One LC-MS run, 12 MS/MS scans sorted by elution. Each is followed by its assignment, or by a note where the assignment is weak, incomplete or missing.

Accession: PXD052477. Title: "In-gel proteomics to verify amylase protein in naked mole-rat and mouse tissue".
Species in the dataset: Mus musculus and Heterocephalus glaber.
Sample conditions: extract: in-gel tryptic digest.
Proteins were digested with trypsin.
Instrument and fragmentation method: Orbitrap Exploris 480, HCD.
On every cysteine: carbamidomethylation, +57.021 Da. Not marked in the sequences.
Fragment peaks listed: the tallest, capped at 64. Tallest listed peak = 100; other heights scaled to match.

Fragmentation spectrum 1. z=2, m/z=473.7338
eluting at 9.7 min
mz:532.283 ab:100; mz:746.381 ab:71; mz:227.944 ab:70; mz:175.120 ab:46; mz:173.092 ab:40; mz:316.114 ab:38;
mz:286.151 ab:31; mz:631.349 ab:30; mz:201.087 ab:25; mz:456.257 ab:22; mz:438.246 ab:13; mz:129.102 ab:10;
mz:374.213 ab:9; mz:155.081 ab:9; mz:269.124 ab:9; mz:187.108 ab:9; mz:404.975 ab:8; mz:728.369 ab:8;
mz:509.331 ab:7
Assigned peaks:
mz,ion
175.120,y1
374.213,y3
532.283,y5
631.349,y6
746.381,y7
201.087,b2
316.114,b3
286.151,y2-NH3
728.369,y7-H2O
173.092,a2
Possible identities:
1. AEDVGTAQR | 99%

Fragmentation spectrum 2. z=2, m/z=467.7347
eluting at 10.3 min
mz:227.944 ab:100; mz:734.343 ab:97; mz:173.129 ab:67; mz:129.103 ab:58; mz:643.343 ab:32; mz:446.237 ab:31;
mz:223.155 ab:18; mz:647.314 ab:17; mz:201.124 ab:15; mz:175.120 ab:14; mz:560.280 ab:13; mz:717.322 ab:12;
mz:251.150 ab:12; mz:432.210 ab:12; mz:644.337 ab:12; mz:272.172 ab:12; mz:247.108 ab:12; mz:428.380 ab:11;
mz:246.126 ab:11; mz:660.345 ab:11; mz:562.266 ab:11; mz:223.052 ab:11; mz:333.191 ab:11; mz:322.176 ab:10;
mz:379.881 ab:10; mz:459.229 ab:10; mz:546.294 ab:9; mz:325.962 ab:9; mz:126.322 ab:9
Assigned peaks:
mz,ion
175.120,y1
446.237,y4
560.280,y5
647.314,y6
734.343,y7
201.124,b2
717.322,y7-NH3
173.129,a2
Possible identities:
1. SLSSNPSSR | 99%

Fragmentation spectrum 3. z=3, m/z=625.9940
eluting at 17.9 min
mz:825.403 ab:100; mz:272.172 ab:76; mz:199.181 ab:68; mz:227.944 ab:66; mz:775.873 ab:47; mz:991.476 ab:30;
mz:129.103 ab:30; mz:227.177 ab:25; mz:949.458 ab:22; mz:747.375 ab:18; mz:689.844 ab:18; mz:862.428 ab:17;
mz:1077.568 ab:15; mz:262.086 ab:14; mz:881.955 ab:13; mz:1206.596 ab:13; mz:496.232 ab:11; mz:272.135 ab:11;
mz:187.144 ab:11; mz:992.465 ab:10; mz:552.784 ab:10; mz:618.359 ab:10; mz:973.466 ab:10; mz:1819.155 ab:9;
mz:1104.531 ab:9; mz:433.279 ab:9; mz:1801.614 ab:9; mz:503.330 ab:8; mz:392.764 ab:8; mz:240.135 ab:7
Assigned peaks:
mz,ion
433.279,y4
949.458,y9
1077.568,y10
1206.596,y11
689.844,y13^2
775.873,y15^2
825.403,y16^2
881.955,y17^2
227.177,b2
129.103,y1-H2O
199.181,a2
Possible identities:
1. IIVGDATEKGESQDASKK | 90%

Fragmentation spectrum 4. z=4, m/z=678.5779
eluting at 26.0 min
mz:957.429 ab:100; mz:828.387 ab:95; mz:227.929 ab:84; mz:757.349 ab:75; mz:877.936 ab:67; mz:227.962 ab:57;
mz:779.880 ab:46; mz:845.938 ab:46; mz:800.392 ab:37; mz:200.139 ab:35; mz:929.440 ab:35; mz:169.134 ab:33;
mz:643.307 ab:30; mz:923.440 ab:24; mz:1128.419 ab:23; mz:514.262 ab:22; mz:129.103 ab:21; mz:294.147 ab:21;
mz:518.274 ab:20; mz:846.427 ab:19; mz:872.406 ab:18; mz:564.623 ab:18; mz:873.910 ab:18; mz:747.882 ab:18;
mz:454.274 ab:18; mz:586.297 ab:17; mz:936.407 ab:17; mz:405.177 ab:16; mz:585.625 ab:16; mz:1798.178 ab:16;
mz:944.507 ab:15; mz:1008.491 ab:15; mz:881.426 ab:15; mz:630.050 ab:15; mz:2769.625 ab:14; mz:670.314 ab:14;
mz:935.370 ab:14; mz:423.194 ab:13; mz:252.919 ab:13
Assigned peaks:
mz,ion
294.147,y2
423.194,y3
1008.491,y9
779.880,y14^2
877.936,y16^2
585.625,y16^3
514.262,b4
643.307,b5
757.349,b6
828.387,b7
957.429,b8
129.103,y1-H2O
405.177,y3-H2O
944.507,y9-CH4SO
747.882,y14-CH4SO^2
845.938,y16-CH4SO^2
800.392,a7
929.440,a8
Possible identities:
1. LREDENAEPVGTTYQKTDAAVEM[+15.9949]K | 90%

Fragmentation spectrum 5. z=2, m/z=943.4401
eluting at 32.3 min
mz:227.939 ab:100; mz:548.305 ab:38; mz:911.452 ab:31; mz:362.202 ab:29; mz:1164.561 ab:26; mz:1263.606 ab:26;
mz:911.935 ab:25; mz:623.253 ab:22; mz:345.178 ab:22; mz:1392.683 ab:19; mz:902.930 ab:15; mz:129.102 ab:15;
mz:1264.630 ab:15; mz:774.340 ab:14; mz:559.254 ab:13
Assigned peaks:
mz,ion
362.202,y3
548.305,y5
1164.561,y10
1263.606,y11
1392.683,y12
623.253,b5
129.102,y1-H2O
345.178,y3-NH3
559.254,b5-CH4SO
Possible identities:
1. MSM[+15.9949]KEVDEQMLSVQSK | 55%
2. M[+15.9949]SMKEVDEQMLSVQSK | 35%

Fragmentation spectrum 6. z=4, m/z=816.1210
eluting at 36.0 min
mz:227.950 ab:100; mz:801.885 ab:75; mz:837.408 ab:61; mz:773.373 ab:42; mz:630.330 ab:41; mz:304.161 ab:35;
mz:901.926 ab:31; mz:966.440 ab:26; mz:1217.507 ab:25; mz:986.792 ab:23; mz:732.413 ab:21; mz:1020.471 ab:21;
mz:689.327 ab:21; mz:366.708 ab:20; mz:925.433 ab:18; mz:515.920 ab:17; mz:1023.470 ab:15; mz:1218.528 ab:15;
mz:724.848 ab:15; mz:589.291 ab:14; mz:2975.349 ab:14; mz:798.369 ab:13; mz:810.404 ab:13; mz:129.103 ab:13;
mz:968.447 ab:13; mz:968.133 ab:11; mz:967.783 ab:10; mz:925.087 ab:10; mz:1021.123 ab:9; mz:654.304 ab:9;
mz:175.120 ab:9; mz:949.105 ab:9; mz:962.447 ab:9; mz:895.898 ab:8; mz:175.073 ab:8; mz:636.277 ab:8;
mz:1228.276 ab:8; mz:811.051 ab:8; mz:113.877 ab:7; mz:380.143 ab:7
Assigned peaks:
mz,ion
175.120,y1
732.413,y7
366.708,y7^2
589.291,y11^2
689.327,y13^2
724.848,y14^2
773.373,y15^2
515.920,y15^3
801.885,y16^2
837.408,y17^2
901.926,y18^2
966.440,y19^2
925.087,y27^3
967.783,y29^3
986.792,y30^3
1020.471,y31^3
1217.507,b13
175.073,a2
Possible identities:
1. DSTGGAGPRSESDLEEAGPAAEWSGDGSGSLRR | 90%

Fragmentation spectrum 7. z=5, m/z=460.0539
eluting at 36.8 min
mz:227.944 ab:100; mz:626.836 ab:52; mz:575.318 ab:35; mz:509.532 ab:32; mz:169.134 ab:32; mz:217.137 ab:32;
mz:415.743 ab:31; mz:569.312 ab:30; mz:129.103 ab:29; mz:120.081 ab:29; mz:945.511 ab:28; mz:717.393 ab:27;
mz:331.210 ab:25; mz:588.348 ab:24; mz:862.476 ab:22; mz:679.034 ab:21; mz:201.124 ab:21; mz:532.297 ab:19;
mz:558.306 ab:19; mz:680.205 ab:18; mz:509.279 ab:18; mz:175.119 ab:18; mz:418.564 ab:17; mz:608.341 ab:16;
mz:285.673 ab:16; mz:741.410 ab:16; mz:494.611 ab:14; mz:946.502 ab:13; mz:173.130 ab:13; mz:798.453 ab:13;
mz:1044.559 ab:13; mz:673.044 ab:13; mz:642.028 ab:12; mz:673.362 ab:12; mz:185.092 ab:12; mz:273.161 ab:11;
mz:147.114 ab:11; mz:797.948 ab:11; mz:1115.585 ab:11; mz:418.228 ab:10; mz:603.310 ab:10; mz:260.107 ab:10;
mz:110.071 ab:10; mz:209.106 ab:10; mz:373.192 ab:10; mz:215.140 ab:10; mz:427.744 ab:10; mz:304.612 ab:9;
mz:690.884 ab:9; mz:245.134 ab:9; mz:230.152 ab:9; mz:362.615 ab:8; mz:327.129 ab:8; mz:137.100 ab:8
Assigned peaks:
mz,ion
175.119,y1
331.210,y3
230.152,y4^2
588.348,y5
717.393,y6
415.743,y7^2
945.511,y8
1115.585,y10
558.306,y10^2
690.884,y12^2
741.410,y13^2
494.611,y13^3
797.948,y14^2
532.297,y14^3
862.476,y15^2
575.318,y15^3
608.341,y16^3
642.028,y17^3
245.134,b2
373.192,b3
1044.559,b9
626.836,b11^2
418.228,b11^3
285.673,y5-H2O^2
217.137,a2
173.130,internal-TV-CO
201.124,internal-TV
209.106,internal-HA
215.140,internal-IT
260.107,internal-MQ
110.071,imm. H
798.453,y14^2 iso1
Possible identities:
1. IMQTVEITKHAVDIEEKGVR | 99%

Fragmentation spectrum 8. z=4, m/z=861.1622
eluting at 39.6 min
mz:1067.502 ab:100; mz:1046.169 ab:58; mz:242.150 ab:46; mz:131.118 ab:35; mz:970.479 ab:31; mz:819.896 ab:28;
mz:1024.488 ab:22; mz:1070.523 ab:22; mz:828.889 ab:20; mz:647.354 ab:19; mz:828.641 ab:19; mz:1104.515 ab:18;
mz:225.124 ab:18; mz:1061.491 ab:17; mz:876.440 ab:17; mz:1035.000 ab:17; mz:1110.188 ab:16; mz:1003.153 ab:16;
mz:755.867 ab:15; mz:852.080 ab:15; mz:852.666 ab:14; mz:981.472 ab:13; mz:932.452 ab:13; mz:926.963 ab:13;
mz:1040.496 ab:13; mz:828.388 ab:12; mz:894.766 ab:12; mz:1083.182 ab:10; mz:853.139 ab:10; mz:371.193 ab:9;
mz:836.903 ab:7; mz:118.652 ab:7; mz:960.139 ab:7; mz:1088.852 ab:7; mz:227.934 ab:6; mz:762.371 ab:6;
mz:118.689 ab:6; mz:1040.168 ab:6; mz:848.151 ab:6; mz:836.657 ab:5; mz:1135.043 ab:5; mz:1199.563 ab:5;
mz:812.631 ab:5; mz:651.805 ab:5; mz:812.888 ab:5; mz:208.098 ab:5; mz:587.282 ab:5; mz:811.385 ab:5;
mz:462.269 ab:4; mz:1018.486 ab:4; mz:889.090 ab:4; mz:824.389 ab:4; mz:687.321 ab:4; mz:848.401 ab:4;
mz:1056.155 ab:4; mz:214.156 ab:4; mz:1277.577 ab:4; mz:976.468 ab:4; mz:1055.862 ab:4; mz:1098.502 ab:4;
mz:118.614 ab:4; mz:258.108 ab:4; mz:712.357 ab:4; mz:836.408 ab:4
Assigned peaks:
mz,ion
462.269,y4
647.354,y6
762.371,y7
976.468,y9
1104.515,y10
712.357,y12^2
755.867,y13^2
819.896,y14^2
876.440,y15^2
926.963,y16^2
970.479,y17^2
1035.000,y18^2
1070.523,y19^2
1135.043,y20^2
1199.563,y21^2
852.080,y22^3
894.766,y23^3
932.452,y24^3
981.472,y25^3
1024.488,y26^3
1067.502,y27^3
1110.188,y28^3
242.150,b2
371.193,b3
587.282,b9^2
651.805,b10^2
687.321,b11^2
811.385,y14-NH3^2
225.124,b2-NH3
214.156,a2
258.108,internal-QE
Possible identities:
1. LQEEM[+15.9949]LQREEAESTLQSYRQDVDNASLSR | 99%

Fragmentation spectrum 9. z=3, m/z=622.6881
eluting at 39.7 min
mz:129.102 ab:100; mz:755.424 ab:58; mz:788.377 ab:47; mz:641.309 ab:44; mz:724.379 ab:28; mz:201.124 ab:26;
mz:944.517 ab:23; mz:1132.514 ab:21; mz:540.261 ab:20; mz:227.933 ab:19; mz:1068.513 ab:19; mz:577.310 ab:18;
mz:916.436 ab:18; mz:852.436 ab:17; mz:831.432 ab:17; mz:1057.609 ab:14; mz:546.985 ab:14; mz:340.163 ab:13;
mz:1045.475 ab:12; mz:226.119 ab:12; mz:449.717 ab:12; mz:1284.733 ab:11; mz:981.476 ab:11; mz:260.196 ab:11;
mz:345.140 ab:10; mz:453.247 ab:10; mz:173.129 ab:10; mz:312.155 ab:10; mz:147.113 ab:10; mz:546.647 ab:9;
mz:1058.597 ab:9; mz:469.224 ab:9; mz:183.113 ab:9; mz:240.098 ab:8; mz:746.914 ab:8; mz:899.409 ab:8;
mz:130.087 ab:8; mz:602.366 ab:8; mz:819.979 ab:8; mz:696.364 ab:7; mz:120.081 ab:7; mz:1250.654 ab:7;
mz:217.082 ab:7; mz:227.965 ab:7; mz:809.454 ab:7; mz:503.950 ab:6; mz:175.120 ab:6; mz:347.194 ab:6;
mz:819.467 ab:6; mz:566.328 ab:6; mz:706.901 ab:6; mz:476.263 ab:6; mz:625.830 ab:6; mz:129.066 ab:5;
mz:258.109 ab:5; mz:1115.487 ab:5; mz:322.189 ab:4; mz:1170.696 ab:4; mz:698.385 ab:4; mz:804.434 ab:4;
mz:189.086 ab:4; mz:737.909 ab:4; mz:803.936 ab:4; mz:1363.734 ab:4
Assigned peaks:
mz,ion
147.113,y1
260.196,y2
602.366,y5
831.432,y7
944.517,y8
1057.609,y9
1170.696,y10
1284.733,y11
706.901,y12^2
755.424,y13^2
503.950,y13^3
819.467,y14^2
546.647,y14^3
696.364,b6
809.454,b7
803.936,b14^2
129.102,y1-H2O
130.087,y1-NH3
698.385,y12-NH3^2
746.914,y13-NH3^2
566.328,b10-H2O^2
201.124,a2
340.163,internal-PQN
453.247,internal-PQNL
546.985,y14^3 iso1
804.434,b14^2 iso1
Possible identities:
1. DLKPQNLLINDRGELK | 99%

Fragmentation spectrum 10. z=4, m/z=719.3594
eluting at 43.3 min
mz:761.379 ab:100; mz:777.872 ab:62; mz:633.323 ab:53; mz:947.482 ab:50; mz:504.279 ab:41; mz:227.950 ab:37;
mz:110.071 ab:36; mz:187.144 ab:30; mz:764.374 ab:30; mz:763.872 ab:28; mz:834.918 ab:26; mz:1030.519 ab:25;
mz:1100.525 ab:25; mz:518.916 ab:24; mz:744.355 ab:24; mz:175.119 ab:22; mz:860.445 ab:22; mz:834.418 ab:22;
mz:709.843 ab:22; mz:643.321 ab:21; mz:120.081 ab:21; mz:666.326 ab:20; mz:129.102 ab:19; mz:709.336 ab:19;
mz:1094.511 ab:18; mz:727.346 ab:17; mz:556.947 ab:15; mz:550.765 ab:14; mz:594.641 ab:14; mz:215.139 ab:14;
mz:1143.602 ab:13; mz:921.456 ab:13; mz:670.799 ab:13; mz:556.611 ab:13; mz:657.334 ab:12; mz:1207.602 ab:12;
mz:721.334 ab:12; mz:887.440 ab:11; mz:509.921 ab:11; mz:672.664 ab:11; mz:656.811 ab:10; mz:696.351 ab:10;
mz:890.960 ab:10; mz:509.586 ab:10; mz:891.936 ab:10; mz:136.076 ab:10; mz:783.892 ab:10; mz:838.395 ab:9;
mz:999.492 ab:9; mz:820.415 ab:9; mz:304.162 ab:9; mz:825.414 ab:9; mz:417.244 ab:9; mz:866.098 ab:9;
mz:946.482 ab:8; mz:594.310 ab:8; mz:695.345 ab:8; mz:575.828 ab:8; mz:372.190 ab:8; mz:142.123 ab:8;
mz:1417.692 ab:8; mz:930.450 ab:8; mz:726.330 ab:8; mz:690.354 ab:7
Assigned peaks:
mz,ion
175.119,y1
304.162,y2
417.244,y3
504.279,y4
633.323,y5
761.379,y6
860.445,y7
947.482,y8
1094.511,y9
1207.602,y10
838.395,y20^3
887.440,y21^3
215.139,b2
1417.692,b11
709.336,b11^2
777.872,b12^2
518.916,b12^3
834.418,b13^2
556.611,b13^3
890.960,b14^2
594.310,b14^3
643.321,b15^3
744.355,y6-NH3
372.190,y6-H2O^2
930.450,y8-NH3
1030.519,y9-CH4SO
1143.602,y10-CH4SO
825.414,b13-H2O^2
999.492,b16-NH3^2
187.144,a2
110.071,imm. H
120.081,imm. F
136.076,imm. Y
556.947,b13^3 iso1
594.641,b14^3 iso1
709.843,b11^2 iso1
834.918,b13^2 iso1
Possible identities:
1. LTFKYERDSNYHLLM[+15.9949]SVQESLER | 99%

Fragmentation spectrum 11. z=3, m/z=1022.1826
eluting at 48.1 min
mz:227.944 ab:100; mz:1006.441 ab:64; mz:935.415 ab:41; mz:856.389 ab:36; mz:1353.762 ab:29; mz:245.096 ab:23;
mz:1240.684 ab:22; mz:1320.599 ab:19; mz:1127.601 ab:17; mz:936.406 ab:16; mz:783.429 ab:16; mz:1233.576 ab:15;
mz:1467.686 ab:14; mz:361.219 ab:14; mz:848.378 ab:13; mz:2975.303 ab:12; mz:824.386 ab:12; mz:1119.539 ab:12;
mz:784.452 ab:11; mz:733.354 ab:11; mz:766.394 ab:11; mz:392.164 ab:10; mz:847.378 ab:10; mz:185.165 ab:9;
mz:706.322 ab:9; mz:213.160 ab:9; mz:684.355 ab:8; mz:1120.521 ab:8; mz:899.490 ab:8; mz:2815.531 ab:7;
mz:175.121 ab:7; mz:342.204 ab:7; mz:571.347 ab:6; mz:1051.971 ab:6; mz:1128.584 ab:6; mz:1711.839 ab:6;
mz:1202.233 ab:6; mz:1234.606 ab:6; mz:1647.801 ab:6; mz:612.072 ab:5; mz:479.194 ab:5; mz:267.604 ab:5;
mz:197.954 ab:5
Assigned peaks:
mz,ion
175.121,y1
361.219,y3
733.354,y6
848.378,y7
935.415,y8
1006.441,y9
1119.539,y10
1233.576,y11
1320.599,y12
1467.686,y13
856.389,y15^2
213.160,b2
342.204,b3
684.355,b6
783.429,b7
1127.601,b10
1240.684,b11
1353.762,b12
824.386,y15-CH4SO^2
847.378,y15-H2O^2
766.394,b7-NH3
185.165,a2
245.096,internal-PM[+15.9949]
392.164,internal-PM[+15.9949]F
479.194,internal-PM[+15.9949]FS
706.322,internal-PM[+15.9949]FSNL
Possible identities:
1. VLELDNVKSEIIPM[+15.9949]FSNLASDEQDSVR | 99%

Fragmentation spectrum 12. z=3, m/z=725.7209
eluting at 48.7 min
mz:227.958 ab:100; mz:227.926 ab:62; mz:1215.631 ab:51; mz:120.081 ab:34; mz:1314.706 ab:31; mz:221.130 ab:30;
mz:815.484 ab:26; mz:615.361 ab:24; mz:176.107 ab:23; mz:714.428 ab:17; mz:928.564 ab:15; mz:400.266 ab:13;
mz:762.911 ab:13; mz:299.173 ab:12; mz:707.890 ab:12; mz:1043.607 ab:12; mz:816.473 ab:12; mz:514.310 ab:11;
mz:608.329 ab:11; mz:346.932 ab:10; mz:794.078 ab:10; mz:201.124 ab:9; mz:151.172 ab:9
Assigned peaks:
mz,ion
400.266,y3
514.310,y4
615.361,y5
714.428,y6
815.484,y7
928.564,y8
1215.631,y11
608.329,y11^2
1314.706,y12
299.173,y5-H2O^2
762.911,y14-NH3^2
221.130,a2
201.124,internal-TV
120.081,imm. F
Possible identities:
1. FTGSAGIQVVGDDLTVTNPKR | 90%